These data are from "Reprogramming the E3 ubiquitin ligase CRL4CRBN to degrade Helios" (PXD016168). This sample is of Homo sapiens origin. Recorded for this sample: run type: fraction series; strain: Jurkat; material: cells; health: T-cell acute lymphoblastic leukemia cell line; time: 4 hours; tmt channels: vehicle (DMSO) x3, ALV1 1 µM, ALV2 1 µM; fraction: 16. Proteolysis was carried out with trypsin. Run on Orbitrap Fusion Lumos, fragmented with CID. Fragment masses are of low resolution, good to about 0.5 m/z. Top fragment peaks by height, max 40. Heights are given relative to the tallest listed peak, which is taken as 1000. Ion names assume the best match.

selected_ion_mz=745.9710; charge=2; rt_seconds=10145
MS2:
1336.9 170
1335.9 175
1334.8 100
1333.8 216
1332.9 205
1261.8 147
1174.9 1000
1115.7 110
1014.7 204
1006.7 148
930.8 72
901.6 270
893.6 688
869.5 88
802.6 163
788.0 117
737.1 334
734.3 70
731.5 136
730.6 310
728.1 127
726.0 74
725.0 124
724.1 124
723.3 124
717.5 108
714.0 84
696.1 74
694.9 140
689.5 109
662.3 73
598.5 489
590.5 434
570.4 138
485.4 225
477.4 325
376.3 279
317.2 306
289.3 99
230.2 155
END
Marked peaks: 289.3 -> a1, 317.2 -> b1, 376.3 -> y1, 477.4 -> y2, 485.4 -> b3, 570.4 -> a4, 590.5 -> y3, 598.5 -> b4, 689.5 -> y4, 717.5 -> a5, 737.1 -> precursor-H2O 2+, 802.6 -> b6, 893.6 -> y6, 901.6 -> b7, 1006.7 -> y7, 1014.7 -> b8, 1115.7 -> b9, 1174.9 -> y9
First choice: [TMT6plex]-SPAIFGVLTK[TMT6plex]
Assignment confidence: very strong
Also possible: none in contention
Mods: a TMT 6/10/11-plex tag on the N-terminus and a TMT 6/10/11-plex tag on K10 | Elemental formula: C65[13C]8H121N13[15N]2O17 | Monoisotopic mass: 1489.9274 Da | Precursor mass error: +0.0 ppm | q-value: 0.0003 | Taxon: Homo sapiens | Neutral mass: 1489.927 Da | Order not fixed by the main ion series: P2-A3, F5-G6